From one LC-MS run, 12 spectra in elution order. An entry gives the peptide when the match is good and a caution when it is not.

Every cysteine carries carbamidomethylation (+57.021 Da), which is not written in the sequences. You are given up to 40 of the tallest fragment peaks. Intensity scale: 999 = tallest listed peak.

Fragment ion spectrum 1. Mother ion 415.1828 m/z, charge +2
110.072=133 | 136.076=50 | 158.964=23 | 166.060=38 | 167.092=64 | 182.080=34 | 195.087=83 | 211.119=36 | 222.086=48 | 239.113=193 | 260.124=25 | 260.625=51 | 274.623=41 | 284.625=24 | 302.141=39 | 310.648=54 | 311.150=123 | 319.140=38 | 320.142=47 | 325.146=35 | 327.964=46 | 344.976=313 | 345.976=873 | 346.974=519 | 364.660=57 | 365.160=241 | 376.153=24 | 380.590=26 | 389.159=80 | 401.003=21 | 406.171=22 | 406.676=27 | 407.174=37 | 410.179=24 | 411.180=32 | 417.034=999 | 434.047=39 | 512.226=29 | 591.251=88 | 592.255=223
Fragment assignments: y(1) +Y (182.08), y(2) +H (319.14), y(3) +S (406.17), y(5) +GQ (591.25), y(6) 2+ +H (364.66), b(2) +TH (239.11), a(2) (211.12), Imm-H (110.07), Imm-Y (136.08)
Ranking:
#1 THGQSHY	80%

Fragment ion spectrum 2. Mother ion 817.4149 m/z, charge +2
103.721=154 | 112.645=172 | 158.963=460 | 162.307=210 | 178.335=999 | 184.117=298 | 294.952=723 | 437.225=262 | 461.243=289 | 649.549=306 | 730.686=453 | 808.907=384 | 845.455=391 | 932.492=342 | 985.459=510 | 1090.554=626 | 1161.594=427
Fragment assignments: y(4) (461.24), y(8) (845.46), y(9) +S (932.49), y(11) +SA (1090.55), y(12) +A (1161.59), parent-NH3 2+ (808.91)
Ranking:
#1 SKEQASASGAQKGRTQ	90%

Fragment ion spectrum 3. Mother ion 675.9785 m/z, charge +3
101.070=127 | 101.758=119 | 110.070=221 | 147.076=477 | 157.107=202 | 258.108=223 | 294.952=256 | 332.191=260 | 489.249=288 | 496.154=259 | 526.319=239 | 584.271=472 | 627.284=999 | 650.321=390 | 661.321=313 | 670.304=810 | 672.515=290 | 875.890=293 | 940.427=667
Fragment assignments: y(1) +Q (147.08), b(4) (526.32), b(5) 2+ +H (332.19), b(8) 2+ +GQE (489.25), b(11) 2+ +QGH (650.32), b(16) 2+ (940.43), y(2)-H2O (258.11), parent-NH3 3+ (670.30), Imm-Q (101.07), Imm-H (110.07)
Ranking:
#1 RQQLHGQEQGHHGQEEQ	90%

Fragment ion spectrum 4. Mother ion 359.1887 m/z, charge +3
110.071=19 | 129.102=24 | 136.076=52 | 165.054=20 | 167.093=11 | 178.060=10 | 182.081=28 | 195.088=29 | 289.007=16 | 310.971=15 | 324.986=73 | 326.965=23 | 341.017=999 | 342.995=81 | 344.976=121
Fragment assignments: y(1) +Y (182.08), b(2) +GH (195.09), a(2) (167.09), Imm-H (110.07), Imm-Y (136.08)
Ranking:
#1 GHKENKISY	70%

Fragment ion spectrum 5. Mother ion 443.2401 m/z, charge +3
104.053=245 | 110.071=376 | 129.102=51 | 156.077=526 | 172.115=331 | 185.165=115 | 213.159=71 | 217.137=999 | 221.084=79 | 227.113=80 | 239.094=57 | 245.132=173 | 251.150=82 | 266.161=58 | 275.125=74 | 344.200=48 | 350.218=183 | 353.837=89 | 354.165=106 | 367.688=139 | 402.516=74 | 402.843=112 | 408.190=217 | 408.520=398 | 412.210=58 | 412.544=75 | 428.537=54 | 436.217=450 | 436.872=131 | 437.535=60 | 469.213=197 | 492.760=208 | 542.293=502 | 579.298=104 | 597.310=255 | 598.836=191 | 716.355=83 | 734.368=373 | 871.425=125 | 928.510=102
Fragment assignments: y(1) +H (156.08), y(2) +A (227.11), y(5) +GGQ (469.21), y(6) +K (597.31), y(7) +H (734.37), y(7) 2+ (367.69), y(8) +H (871.43), y(8) 2+ (436.22), y(9) 2+ +I (492.76), y(10) 2+ +V (542.29), y(11) 2+ +I (598.84), b(2) +MI (245.13), b(3) +V (344.20), a(2) (217.14), int IV-CO (185.17), int IV (213.16), int IH (251.15), int HK (266.16), int HH (275.13), int VIH (350.22), Imm-M (104.05), Imm-H (110.07)
Ranking:
#1 MIVIHHKGGQAH	90%

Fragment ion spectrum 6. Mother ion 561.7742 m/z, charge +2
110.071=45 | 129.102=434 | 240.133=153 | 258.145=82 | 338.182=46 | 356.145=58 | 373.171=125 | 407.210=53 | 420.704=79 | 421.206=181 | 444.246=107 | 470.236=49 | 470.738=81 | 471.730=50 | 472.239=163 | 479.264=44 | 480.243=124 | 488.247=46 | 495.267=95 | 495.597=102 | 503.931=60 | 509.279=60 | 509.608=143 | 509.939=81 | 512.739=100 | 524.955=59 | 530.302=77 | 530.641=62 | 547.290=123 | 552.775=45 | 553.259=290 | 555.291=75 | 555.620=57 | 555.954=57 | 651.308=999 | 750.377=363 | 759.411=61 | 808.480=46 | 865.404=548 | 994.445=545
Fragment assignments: y(2) +RY (338.18), y(5) +PSE (651.31), y(6) +V (750.38), y(7) +D (865.40), y(8) +E (994.45), b(2) +KE (258.15), b(3) +D (373.17), b(4) +V (472.24), b(2)-H2O (240.13), b(3)-NH3 (356.15), a(4) (444.25), parent-NH3 2+ (553.26), int PSER (470.24)
Ranking:
#1 KEDVPSERY	90%

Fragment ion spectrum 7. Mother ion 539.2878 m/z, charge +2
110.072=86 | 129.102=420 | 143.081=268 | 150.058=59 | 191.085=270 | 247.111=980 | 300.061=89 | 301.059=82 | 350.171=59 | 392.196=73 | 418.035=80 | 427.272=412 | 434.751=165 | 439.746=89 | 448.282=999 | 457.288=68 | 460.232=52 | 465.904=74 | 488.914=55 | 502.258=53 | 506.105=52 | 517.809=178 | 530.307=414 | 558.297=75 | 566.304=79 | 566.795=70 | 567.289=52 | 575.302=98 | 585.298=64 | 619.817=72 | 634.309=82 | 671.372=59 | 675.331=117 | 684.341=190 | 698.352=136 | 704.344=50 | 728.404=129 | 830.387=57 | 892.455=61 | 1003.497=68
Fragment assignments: y(3) +PAY (350.17), b(5) (558.30), b(6) +L (671.37), b(7) +G (728.40), b(9)-H2O 2+ (439.75), a(5) (530.31)
Ranking:
#1 RTGKDLGPAY	55%

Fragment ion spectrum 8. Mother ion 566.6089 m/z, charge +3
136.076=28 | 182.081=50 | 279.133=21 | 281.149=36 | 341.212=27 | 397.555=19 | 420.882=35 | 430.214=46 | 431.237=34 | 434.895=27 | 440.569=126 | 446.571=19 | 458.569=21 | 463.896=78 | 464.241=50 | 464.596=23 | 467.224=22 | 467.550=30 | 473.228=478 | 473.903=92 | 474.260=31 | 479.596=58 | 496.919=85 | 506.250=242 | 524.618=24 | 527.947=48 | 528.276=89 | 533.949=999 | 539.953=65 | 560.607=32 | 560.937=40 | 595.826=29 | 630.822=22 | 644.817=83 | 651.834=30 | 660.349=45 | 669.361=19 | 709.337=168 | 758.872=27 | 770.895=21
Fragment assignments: y(1) +Y (182.08), y(2) +V (281.15), b(10) 2+ (644.82), b(11) 2+ +E (709.34), b(12) 2+ +V (758.87), b(6)-H3PO4 2+ (341.21), b(10)-H3PO4 2+ (595.83), b(11)-H3PO4 2+ (660.35), parent-H3PO4 3+ (533.95), parent-H2O 3+ (560.61), parent-NH3 3+ (560.94), Imm-Y (136.08)
Ranking:
#1 RVRSLS(ph)ERSHEVY	60%
#2 RVRS(ph)LSERSHEVY	20%
#3 RVRSLSERS(ph)HEVY	5%
The fragments leave the site open.

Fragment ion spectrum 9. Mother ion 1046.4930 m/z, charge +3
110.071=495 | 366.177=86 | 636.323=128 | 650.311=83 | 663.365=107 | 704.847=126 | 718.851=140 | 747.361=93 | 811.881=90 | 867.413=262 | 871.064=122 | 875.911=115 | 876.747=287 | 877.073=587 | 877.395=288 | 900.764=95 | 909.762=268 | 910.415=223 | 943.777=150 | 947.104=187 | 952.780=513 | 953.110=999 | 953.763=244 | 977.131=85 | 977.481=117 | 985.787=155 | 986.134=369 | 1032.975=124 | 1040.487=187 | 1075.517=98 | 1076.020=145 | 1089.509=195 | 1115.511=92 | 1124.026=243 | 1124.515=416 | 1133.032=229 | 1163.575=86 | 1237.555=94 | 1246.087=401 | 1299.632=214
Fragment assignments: y(22) 2+ (1237.56), b(5) (663.37), b(8) +GQE (977.48), b(11) +QGH (1299.63), b(11) 2+ (650.31), b(12) 2+ +H (718.85), b(13) 2+ +G (747.36), b(15) 2+ +QE (875.91), b(18) 2+ +EQG (1032.98), b(19) 2+ +L (1089.51), b(20) 2+ +S (1133.03), b(22) 2+ +PE (1246.09), y(16)-H2O 2+ (910.42), b(20)-H2O 2+ (1124.03), b(20)-NH3 2+ (1124.52), parent-NH3 3+ (1040.49), int EHV (366.18), Imm-H (110.07)
Ranking:
#1 RQQLHGQEQGHHGQEEQGLSPEHVEVY selected as M+1	90%

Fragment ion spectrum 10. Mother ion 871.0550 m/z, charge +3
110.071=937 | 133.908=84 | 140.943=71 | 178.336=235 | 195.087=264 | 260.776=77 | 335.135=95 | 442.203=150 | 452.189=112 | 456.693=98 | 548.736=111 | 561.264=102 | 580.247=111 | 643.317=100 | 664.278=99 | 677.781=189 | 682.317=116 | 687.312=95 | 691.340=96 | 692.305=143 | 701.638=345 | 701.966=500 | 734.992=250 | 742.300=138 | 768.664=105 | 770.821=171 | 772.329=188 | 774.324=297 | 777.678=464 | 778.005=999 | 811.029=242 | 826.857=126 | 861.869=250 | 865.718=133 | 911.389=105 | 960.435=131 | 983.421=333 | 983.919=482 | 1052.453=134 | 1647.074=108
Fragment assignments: b(2) +HG (195.09), b(4) +QE (452.19), b(5) +Q (580.25), b(7) +GH (774.32), b(8) +H (911.39), b(10) 2+ +GQ (548.74), b(12) 2+ +EE (677.78), b(15) 2+ +QGL (826.86), b(18) 2+ +SPE (983.42), b(16)-NH3 2+ (861.87), int PEHVEV (691.34), Imm-H (110.07), b(18) 2+ 13C (983.92)
Ranking:
#1 HGQEQGHHGQEEQGLSPEHVEVY	90%

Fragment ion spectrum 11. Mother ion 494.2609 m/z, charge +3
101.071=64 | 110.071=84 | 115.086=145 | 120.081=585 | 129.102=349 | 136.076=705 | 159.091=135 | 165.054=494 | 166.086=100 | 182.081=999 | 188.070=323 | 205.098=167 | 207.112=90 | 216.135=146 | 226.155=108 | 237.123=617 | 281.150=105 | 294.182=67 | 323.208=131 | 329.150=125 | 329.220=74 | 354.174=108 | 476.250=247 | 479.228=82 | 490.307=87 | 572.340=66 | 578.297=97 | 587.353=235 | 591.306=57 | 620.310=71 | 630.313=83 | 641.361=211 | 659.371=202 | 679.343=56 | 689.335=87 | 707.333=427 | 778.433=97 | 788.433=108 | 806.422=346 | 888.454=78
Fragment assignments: y(1) +F (166.09), y(4) +PKV (490.31), y(5) +P (587.35), y(5) 2+ (294.18), y(8) +GDE (888.45), a(2) (237.12), int PPK (323.21), int SKI (329.22), Imm-F (120.08), Imm-Y (136.08)
Ranking:
#1 TYSKIGDEPPKVF	80%

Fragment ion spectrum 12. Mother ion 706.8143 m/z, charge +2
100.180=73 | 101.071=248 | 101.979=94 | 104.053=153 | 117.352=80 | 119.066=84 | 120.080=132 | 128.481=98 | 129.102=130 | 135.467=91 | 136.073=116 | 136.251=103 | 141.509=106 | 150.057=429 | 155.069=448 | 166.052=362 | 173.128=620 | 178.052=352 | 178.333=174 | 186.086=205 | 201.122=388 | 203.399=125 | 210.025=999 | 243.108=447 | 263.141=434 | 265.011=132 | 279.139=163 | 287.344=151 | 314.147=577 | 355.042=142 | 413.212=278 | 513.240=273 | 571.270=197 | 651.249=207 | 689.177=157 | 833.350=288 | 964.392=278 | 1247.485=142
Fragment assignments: y(1) +M (150.06), y(2) +L (263.14), b(2) +AN (186.09), b(3) +Q (314.15), b(4) +V (413.21), b(8) (833.35), b(9) +M (964.39), Imm-Q (101.07), Imm-M (104.05)
Ranking:
#1 ANQVASDM(ox)MVSLM	85%
#2 ANQVASDMM(ox)VSLM	15%
The fragments leave the site open.

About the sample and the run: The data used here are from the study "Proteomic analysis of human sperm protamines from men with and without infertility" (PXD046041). Source organism: Homo sapiens. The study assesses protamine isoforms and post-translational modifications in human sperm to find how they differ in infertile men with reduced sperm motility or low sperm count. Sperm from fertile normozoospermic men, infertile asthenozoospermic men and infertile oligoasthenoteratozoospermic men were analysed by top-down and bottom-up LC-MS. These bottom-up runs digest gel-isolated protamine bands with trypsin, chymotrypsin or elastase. Sample conditions: material: sperm; extract: acid-extracted protamines, gel bands of protamine 1 and 2. Cleavage enzyme: chymotrypsin. The experiment used Orbitrap Fusion Lumos as its mass spectrometer.